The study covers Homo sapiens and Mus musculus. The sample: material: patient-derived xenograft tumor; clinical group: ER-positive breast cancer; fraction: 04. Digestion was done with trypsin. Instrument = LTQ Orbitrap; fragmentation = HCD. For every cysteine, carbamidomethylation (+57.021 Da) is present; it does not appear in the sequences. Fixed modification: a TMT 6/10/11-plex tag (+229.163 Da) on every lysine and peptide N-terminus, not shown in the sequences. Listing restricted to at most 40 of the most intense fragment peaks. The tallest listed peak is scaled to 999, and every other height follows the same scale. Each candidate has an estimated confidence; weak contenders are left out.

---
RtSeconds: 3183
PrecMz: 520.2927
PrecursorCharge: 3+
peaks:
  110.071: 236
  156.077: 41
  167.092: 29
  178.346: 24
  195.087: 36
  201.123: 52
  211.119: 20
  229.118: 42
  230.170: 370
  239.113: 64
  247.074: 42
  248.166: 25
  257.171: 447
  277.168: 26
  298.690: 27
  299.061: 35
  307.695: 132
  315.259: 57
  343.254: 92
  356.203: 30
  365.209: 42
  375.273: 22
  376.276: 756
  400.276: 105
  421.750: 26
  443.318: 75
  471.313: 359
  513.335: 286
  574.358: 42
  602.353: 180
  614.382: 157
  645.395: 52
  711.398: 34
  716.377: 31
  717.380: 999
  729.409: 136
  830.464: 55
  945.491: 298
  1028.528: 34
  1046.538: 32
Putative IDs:
- LGAMDIDTHK	99%
Mods: only the fixed ones | Formula: C62[13C]8H117N15[15N]2O20S | Monoisotopic mass: 1557.8591 Da | Error: -1.8 ppm | Matched intensity: 94% | Cleavages seen: 9 of 9 | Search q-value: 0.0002 | Protein match: WD repeat-containing protein 43 (WDR43, Q15061) | Protein positions: 442-451 | Neutral mass: 1557.856 Da | Residues the ladder does not order: none
Ions assigned: {"y1": 376.276, "y2": 513.335, "y2++": 257.171, "y3": 614.382, "y3++": 307.695, "y4": 729.409, "y4++": 365.209, "y5++": 421.750, "b1": 343.254, "b2": 400.276, "b3": 471.313, "b4": 602.353, "b5": 717.380, "b6": 830.464, "b7": 945.491, "b8": 1046.538, "y3-H2O++": 298.690, "y4-H2O": 711.398, "y4-H2O++": 356.203, "b8-H2O": 1028.528, "a1": 315.259, "a3": 443.318, "a4": 574.358, "DI-CO internal": 201.123, "TH-CO internal": 211.119, "DI internal": 229.118, "TH internal": 239.113, "MD internal": 247.074, "imm(H)": 110.071, "tag ion": 230.170}